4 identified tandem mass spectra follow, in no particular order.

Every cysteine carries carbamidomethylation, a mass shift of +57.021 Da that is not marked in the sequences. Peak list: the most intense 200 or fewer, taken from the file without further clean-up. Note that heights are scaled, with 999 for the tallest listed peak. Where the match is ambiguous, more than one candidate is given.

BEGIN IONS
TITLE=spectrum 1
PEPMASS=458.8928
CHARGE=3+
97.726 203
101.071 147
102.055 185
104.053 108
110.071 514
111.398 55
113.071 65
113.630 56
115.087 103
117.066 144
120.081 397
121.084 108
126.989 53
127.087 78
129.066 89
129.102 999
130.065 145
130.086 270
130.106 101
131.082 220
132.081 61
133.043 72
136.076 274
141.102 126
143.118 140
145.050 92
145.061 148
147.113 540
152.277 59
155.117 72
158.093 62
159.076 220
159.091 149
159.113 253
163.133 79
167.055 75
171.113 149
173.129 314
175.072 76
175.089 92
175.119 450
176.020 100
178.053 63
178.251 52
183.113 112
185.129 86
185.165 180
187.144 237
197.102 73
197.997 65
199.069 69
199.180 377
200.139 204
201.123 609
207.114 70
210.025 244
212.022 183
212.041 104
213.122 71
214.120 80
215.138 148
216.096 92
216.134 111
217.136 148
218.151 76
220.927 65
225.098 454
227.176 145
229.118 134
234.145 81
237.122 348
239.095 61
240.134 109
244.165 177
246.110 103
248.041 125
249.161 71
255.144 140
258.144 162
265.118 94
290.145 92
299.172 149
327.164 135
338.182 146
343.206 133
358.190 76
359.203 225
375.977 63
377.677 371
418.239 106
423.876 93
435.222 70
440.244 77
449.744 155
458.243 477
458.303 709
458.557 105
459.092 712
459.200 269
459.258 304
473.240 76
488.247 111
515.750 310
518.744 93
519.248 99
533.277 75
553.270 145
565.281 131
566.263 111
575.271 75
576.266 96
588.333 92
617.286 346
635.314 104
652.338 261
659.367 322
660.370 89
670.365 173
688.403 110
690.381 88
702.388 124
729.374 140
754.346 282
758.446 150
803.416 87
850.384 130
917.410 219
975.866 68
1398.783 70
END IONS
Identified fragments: 102.055 = immonium E; 110.071 = immonium H; 117.066 = a_2; 136.076 = immonium Y; 145.061 = b_2; 158.093 = y_1-17; 175.119 = y_1; 240.134 = int(GTV-18); 246.110 = b_3; 255.144 = y_2-17; 258.144 = int(GTV); 327.164 = b_4-18; 359.203 = y_3; 377.677 = y_6(2+); 440.244 = b_5-18; 488.247 = y_4; 515.750 = y_8(2+); 565.281 = y_9(2+); 617.286 = y_5; 635.314 = y_11-18(2+); 754.346 = y_6; 917.410 = y_7
First choice: SGTVIYHEESPR
Confidence in the match: secure
Modified residues: none; Theoretical neutral mass: 1373.6575 Da

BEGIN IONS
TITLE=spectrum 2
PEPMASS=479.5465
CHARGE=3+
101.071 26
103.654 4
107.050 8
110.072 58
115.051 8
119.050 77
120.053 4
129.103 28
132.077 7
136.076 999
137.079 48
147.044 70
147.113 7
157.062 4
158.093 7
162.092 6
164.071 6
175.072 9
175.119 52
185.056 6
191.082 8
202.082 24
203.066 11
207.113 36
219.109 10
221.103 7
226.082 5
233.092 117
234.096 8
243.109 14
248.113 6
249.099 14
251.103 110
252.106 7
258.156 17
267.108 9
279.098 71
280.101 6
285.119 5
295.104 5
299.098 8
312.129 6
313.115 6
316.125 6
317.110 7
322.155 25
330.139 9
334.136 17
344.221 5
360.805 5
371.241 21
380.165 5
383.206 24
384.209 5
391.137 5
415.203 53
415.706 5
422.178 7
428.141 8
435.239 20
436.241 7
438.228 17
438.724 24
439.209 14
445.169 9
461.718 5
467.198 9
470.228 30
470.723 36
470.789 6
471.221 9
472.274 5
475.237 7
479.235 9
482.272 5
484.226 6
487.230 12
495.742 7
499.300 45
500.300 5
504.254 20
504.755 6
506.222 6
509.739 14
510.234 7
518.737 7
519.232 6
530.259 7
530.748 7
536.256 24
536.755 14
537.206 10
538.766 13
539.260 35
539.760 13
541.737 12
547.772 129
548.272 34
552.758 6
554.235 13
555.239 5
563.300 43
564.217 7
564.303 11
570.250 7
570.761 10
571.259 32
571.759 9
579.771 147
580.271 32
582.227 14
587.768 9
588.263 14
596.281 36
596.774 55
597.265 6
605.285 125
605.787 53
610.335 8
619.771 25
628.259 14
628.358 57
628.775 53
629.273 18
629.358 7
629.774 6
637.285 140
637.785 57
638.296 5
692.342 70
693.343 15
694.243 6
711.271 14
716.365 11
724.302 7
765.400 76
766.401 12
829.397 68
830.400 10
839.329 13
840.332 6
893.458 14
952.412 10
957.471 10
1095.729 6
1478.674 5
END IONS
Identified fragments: 101.071 = immonium Q; 110.072 = immonium H; 136.076 = immonium Y; 137.079 = immonium Y isotope; 158.093 = y_1-17; 175.072 = int(DS-28); 175.119 = y_1; 185.056 = int(DS-18); 202.082 = int(SN); 203.066 = int(DS); 243.109 = int(NQ); 249.099 = int(HE-18); 251.103 = a_2; 252.106 = a_2 isotope; 258.156 = y_2-64; 267.108 = int(HE); 279.098 = b_2; 280.101 = b_2 isotope; 299.098 = int(DSN-18); 312.129 = int(SNQ-18); 317.110 = int(DSN); 322.155 = y_2; 330.139 = int(SNQ); 371.241 = y_3-64; 383.206 = y_6-64(2+); 415.203 = y_6(2+); 415.706 = y_6(2+) isotope; 435.239 = y_3; 436.241 = y_3 isotope; 445.169 = int(DSNQ); 467.198 = int(SNQH); 470.228 = y_7-18(2+); 470.723 = y_7-17(2+); 471.221 = y_7-17(2+) isotope; 499.300 = y_4-64; 500.300 = y_4-64 isotope; 504.254 = y_8-64(2+); 504.755 = y_8-64(2+) isotope; 536.256 = y_8(2+); 536.755 = y_8(2+) isotope; 547.772 = y_9-64(2+); 548.272 = y_9-64(2+) isotope; 563.300 = y_4; 564.303 = y_4 isotope; 570.761 = y_9-18(2+); 571.259 = y_9-17(2+); 571.759 = y_9-17(2+) isotope; 579.771 = y_9(2+); 580.271 = y_9(2+) isotope; 605.285 = y_10-64(2+); 605.787 = y_10-64(2+) isotope; 628.775 = y_10-17(2+); 629.273 = y_10-17(2+) isotope; 629.774 = y_10-17(2+) 2nd isotope; 637.285 = y_10(2+); 637.785 = y_10(2+) isotope; 692.342 = y_5; 693.343 = y_5 isotope; 765.400 = y_6-64; 766.401 = y_6-64 isotope; 829.397 = y_6; 830.400 = y_6 isotope; 893.458 = y_7-64
First choice: YDSNQHEQLM(+15.99)R
Confidence in the match: secure
Modified residues: oxidation on M10; Theoretical neutral mass: 1435.6150 Da

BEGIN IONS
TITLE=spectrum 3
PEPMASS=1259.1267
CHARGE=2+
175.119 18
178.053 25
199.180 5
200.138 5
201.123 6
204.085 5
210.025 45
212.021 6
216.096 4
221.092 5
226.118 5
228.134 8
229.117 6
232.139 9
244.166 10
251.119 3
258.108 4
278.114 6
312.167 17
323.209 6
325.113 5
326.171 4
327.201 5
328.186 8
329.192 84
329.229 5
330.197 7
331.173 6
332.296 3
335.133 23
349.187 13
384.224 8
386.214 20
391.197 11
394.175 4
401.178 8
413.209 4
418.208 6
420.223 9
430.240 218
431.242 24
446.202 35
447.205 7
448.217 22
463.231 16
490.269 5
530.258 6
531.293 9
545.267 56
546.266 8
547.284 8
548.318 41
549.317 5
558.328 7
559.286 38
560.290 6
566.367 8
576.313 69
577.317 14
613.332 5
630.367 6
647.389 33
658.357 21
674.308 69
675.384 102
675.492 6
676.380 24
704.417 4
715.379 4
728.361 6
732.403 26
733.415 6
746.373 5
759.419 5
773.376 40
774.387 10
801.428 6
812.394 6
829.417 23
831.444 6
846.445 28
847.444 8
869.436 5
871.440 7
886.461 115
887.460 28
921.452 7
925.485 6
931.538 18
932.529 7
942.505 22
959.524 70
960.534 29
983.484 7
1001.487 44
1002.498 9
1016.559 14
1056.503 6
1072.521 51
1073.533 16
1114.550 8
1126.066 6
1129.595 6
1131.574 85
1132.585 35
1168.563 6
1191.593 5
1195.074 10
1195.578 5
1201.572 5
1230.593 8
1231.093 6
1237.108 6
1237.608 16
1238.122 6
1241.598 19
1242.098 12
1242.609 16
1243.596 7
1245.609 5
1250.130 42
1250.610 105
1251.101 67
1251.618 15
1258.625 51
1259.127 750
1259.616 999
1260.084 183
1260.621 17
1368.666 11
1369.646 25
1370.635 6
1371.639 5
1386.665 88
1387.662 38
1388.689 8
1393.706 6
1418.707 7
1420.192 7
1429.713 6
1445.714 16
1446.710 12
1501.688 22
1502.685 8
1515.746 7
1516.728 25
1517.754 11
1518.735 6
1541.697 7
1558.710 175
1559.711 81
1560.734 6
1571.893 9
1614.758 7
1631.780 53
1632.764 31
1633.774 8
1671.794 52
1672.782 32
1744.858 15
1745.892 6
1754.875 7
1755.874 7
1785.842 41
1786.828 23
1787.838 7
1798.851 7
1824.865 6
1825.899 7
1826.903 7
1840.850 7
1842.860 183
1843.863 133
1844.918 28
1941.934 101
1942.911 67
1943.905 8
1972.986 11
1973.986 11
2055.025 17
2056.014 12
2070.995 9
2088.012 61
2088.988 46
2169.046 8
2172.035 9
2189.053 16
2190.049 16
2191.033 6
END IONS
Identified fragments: 175.119 = y_1; 200.138 = int(NI-28); 201.123 = int(DL-28); 221.092 = int(GY); 228.134 = int(NI); 229.117 = int(DL); 232.139 = y_2; 278.114 = int(YN); 312.167 = y_3-17; 327.201 = int(NIV); 328.186 = int(DLV); 329.192 = y_3; 330.197 = y_3 isotope; 331.173 = b_3-18; 335.133 = int(GYN); 349.187 = b_3; 384.224 = int(NIVG); 391.197 = int(YNI); 413.209 = y_4-17; 430.240 = y_4; 431.242 = y_4 isotope; 446.202 = b_4-17; 447.205 = b_4-17 isotope; 448.217 = int(GYNI); 463.231 = b_4; 490.269 = int(YNIV); 545.267 = y_5; 546.266 = y_5 isotope; 548.318 = a_5; 549.317 = a_5 isotope; 559.286 = b_5-17; 560.290 = b_5-17 isotope; 576.313 = b_5; 577.317 = b_5 isotope; 647.389 = a_6; 658.357 = b_6-17; 674.308 = y_6; 675.384 = b_6; 715.379 = b_7-17; 732.403 = b_7; 773.376 = y_7; 829.417 = b_8-17; 846.445 = b_8; 847.444 = b_8 isotope; 869.436 = y_8-17; 886.461 = y_8; 887.460 = y_8 isotope; 931.538 = a_9; 942.505 = b_9-17; 959.524 = b_9; 960.534 = b_9 isotope; 983.484 = y_9-18; 1001.487 = y_9; 1002.498 = y_9 isotope; 1016.559 = b_10; 1072.521 = y_10; 1073.533 = y_10 isotope; 1114.550 = b_11-17; 1131.574 = b_11; 1132.585 = b_11 isotope; 1195.074 = y_22(2+); 1195.578 = y_22(2+) isotope; 1250.130 = prec-18(2+); 1250.610 = prec-17(2+); 1251.101 = prec-17(2+) isotope; 1259.127 = prec(2+); 1368.666 = y_12-18; 1369.646 = y_12-17; 1386.665 = y_12; 1387.662 = y_12 isotope; 1445.714 = b_13; 1446.710 = b_13 isotope; 1501.688 = y_13; 1502.685 = y_13 isotope; 1541.697 = y_14-17; 1558.710 = y_14; 1559.711 = y_14 isotope; 1614.758 = b_15-17; 1631.780 = b_15; 1671.794 = y_15; 1744.858 = b_16; 1785.842 = y_16; 1824.865 = y_17-18; 1825.899 = b_17-18; 1826.903 = b_17-18 isotope; 1842.860 = y_17; 1843.863 = y_17 isotope; 1941.934 = y_18; 1972.986 = b_18; 1973.986 = b_18 isotope; 2055.025 = y_19; 2056.014 = y_19 isotope; 2070.995 = b_19-17; 2088.012 = b_19; 2169.046 = y_20; 2172.035 = b_20-17; 2189.053 = b_20; 2190.049 = b_20 isotope
First choice: KGYNIVGNIGDQWADLVEDTPGR
Confidence in the match: secure
Modified residues: none; Theoretical neutral mass: 2516.2296 Da

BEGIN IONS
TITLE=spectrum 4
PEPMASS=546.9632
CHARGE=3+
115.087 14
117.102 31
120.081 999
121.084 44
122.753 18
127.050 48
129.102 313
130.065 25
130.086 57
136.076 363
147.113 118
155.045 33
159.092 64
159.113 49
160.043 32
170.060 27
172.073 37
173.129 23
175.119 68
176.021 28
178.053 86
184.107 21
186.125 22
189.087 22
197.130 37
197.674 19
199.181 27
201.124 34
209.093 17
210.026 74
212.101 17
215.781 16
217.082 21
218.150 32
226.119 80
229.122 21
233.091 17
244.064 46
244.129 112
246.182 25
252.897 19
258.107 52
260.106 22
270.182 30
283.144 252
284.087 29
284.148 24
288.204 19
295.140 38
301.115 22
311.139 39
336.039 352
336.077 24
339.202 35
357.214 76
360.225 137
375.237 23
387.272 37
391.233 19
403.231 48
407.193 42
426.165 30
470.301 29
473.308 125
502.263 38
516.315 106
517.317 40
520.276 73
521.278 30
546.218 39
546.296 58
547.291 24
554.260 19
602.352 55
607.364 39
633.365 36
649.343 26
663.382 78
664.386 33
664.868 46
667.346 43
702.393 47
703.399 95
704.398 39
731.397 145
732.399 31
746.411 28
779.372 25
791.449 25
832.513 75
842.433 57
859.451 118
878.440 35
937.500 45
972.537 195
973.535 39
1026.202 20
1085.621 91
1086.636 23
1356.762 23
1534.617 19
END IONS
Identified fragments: 120.081 = immonium F; 121.084 = immonium F isotope; 129.102 = y_1-18; 130.086 = y_1-17; 136.076 = immonium Y; 147.113 = y_1; 244.129 = int(DK); 246.182 = y_2; 258.107 = int(QE); 283.144 = a_2; 284.148 = a_2 isotope; 311.139 = b_2; 357.214 = int(DKI); 360.225 = y_4; 407.193 = int(YDK); 426.165 = b_3; 470.301 = int(DKIL); 473.308 = y_5; 520.276 = int(YDKI); 521.278 = int(YDKI) isotope; 554.260 = b_4; 602.352 = y_6; 607.364 = y_11(2+); 649.343 = b_5-18; 664.868 = y_12(2+); 667.346 = b_5; 731.397 = y_7; 732.399 = y_7 isotope; 746.411 = y_13(2+); 842.433 = y_8-17; 859.451 = y_8; 972.537 = y_9; 973.535 = y_9 isotope; 1085.621 = y_10
First choice: FYDKILQEEIGGVK
Confidence in the match: secure
Modified residues: none; Theoretical neutral mass: 1637.8665 Da; Protein match: Eukaryotic translation initiation factor 3 subunit I (TIF3I1, Q38884); Taxon: Arabidopsis thaliana

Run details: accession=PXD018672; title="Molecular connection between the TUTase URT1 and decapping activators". The sample originates from Arabidopsis thaliana. The enzyme used for digestion was trypsin.